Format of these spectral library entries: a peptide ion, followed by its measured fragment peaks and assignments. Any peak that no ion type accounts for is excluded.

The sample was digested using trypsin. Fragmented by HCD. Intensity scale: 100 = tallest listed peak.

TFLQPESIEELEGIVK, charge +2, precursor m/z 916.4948
120.08=44 immonium F
129.10=30 y_1-H2O
130.09=9 y_1-NH3
147.11=19 y_1
173.13=7 SI-CO internal
199.11=7 PE-CO internal
201.12=8 SI internal
221.13=77 a_2
227.10=10 PE internal
242.15=26 LQ internal
246.18=7 y_2
249.12=100 b_2
362.21=23 b_3
416.29=9 y_4
545.34=9 y_5
685.30=8 PESIEE internal
726.89=8 y_13-H2O++
898.49=8 y_8-H2O
899.48=8 y_8-NH3
1116.62=13 y_10
1342.72=70 y_12
1453.75=7 y_13-NH3
ID confidence: 90%

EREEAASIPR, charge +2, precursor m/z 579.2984
112.09=24 immonium R-NH3
158.09=23 y_1-NH3
175.12=100 y_1
255.15=25 y_2-NH3
269.12=14 b_2-NH3
272.17=15 y_2
514.78=31 y_9++
570.30=36 p-H2O++
773.35=16 b_7
872.45=19 y_8
1028.54=14 y_9
ID confidence: 99%

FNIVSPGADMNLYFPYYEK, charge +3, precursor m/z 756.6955
120.08=100 immonium F
129.10=24 y_1-H2O
130.09=15 y_1-NH3
136.08=69 immonium Y
147.11=28 y_1
200.14=11 NI-CO internal
226.12=8 PGA internal
228.14=10 NI internal
233.13=12 PY-CO internal
245.10=11 b_2-NH3
258.15=12 y_2-H2O
261.13=19 PY internal
262.12=82 b_2
276.16=10 y_2
341.15=26 PGAD internal
375.20=32 b_3
424.19=11 PYY internal
439.22=25 y_3
474.27=7 b_4
553.23=13 PYYE internal
561.31=7 b_5
586.23=15 PGADMN internal
602.29=11 y_4
699.34=84 y_5
846.41=44 y_6
1009.47=31 y_7
1122.56=10 y_8
ID confidence: 99%